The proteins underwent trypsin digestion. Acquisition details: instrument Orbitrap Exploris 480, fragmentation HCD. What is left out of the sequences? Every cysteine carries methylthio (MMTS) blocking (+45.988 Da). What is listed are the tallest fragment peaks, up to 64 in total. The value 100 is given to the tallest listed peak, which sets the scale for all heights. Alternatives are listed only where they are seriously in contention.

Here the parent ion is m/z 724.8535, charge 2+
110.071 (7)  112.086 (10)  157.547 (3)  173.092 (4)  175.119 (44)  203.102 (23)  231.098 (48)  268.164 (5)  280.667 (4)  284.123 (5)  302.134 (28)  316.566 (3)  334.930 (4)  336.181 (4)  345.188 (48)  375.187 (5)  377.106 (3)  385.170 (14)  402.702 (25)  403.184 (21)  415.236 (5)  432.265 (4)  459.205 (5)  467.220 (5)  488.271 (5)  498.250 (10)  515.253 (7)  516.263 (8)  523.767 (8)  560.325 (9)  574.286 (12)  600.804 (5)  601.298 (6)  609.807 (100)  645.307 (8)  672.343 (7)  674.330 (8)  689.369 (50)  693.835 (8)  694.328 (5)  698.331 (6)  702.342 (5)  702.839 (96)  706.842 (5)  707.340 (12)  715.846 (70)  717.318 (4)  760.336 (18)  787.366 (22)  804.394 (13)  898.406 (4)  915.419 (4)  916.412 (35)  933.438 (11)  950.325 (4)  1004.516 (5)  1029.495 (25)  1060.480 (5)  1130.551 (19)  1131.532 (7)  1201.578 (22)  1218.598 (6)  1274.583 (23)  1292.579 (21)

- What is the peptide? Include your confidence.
    TEATLEDEQTRR: confident, 99%

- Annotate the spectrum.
    175.119 y1+
  432.265 y3+
  560.325 y4+
  689.369 y5+
  804.394 y6+
  402.702 y6++
  933.438 y7+
  467.220 y7++
  523.767 y8++
  574.286 y9++
  1218.598 y10+
  609.807 y10++
  674.330 y11++
  231.098 b2+
  302.134 b3+
  403.184 b4+
  516.263 b5+
  645.307 b6+
  760.336 b7+
  1274.583 b11+
  415.236 y3-NH3+
  672.343 y5-NH3+
  787.366 y6-NH3+
  915.419 y7-H2O+
  916.412 y7-NH3+
  1029.495 y8-NH3+
  515.253 y8-NH3++
  1130.551 y9-NH3+
  1201.578 y10-NH3+
  600.804 y10-H2O++
  601.298 y10-NH3++
  284.123 b3-H2O+
  385.170 b4-H2O+
  498.250 b5-H2O+
  203.102 a2+
  375.187 a4+
  488.271 a5+
  715.846 parent-H2O++
  173.092 int. AT
  459.205 int. TLED
  112.086 immonium R-NH3

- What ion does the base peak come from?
  The ion y10++ accounts for m/z 609.807: the last 10 residues (ATLEDEQTRR), charge 2+.

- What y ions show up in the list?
  y1, y3, y4, y5, y6, y7, y8, y9, y10 and y11.

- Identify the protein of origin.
  Ribosome-binding protein 1 (Rrbp1, F1M853), residues 1340 to 1351.